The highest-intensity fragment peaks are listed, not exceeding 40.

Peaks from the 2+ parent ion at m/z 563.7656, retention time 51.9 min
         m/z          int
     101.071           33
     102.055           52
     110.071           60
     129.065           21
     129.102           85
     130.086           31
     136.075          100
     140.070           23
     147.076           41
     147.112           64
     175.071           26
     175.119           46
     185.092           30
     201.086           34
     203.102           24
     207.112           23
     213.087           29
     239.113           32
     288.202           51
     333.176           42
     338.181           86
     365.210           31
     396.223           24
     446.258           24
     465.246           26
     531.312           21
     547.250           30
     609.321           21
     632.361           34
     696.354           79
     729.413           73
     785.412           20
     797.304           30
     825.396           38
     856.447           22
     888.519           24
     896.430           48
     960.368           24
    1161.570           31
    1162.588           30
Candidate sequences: {"ETAESYLGEK": "99%"}
Mods: none
Formula: C48H75N11O20
Monoisotopic mass: 1125.5190 Da
Precursor mass error: -2.1 ppm
Observed mass: 1125.517 Da
Stretches of unproven order: E1-T2, G8-E9
Labelled peaks:
a1+ 102.06
y1-H2O+ 129.10
y1-NH3+ 130.09
Y immonium 136.08
y1+ 147.11
a2+ 203.10
b2-H2O+ 213.09
y3+ 333.18
y4+ 446.26
y5+ 609.32
y6+ 696.35
y7+ 825.40
y8+ 896.43
Looks chimeric with: SSDTHPDGYPTVEGVK, charge 3, m/z 563.60; its peaks: b2+ 175.07, y5+ 531.31, y6+ 632.36, y7+ 729.41, b8+ 797.30, b9+ 960.37, y11+ 1161.57

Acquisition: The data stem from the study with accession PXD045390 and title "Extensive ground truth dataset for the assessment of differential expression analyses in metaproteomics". The protease used was trypsin. Spectra were acquired by HCD fragmentation; the instrument was Orbitrap Exploris 480.